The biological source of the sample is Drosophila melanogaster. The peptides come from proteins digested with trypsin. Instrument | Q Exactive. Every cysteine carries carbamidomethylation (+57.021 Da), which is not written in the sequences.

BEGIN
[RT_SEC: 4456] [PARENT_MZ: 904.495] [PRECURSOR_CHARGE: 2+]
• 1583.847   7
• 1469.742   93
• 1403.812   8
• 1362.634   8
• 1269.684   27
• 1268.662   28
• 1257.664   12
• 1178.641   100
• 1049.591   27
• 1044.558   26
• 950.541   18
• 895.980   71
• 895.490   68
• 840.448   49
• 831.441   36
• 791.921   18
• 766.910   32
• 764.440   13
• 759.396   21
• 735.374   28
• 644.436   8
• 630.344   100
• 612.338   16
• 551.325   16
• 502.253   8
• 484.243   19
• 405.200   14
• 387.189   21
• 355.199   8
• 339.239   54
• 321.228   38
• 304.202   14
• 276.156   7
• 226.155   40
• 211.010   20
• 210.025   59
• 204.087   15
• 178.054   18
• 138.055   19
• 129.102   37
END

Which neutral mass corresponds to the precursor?
Computed: 1806.975 Da. Method: (m/z − 1.00728) × 2.

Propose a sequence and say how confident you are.
KPLPDNVSVVEPKEEK
Estimated probability: 99%
Not ruled out: none found

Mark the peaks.
y5 630.344; b11 1178.641; y13 1469.742; precursor-NH3^2 895.980; precursor-H2O^2 895.490; b3 339.239; y15^2 840.448; b2 226.155; b3-H2O 321.228; y1-H2O 129.102; b15^2 831.441; b14^2 766.910; y13^2 735.374; b10 1049.591; y9 1044.558; y3-H2O 387.189; y6 759.396; int(EPKE) 484.243; b9 950.541; y14^2 791.921; b5 551.325; y5-H2O 612.338; y3 405.200; b7 764.440; y11 1257.664; b13 1403.812; int(EPK) 355.199; y2 276.156

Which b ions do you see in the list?
b2, b3, b5, b7, b9, b10, b11, b13, b14 and b15.